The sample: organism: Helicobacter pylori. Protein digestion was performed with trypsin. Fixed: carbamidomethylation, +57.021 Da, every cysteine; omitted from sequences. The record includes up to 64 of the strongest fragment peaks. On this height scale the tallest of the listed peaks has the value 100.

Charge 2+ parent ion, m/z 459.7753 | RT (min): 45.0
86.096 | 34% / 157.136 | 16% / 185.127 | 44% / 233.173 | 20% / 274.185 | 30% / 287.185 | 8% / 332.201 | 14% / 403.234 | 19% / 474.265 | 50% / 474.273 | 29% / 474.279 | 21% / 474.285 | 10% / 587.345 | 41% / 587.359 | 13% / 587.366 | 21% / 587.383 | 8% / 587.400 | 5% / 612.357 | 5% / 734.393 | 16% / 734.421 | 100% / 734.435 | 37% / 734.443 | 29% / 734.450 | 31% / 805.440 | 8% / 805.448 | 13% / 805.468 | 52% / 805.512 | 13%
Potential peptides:
1. IAFIAEVR (confidence 99%)
Formula: C43H71N11O11
Theoretical neutral mass: 917.5335 Da
Precursor mass error: +2.8 ppm
From protein: Fructose-bisphosphate aldolase (fba, P56109)
Protein's organism: Helicobacter pylori
Precursor neutral mass: 917.536 Da
Explained peaks: 86.096 (Imm-L/I), 157.136 (a2+), 185.127 (b2+), 274.185 (y2+), 332.201 (b3+), 403.234 (y3+), 474.265 (y4+), 587.345 (y5+), 734.421 (y6+), 805.448 (y7+)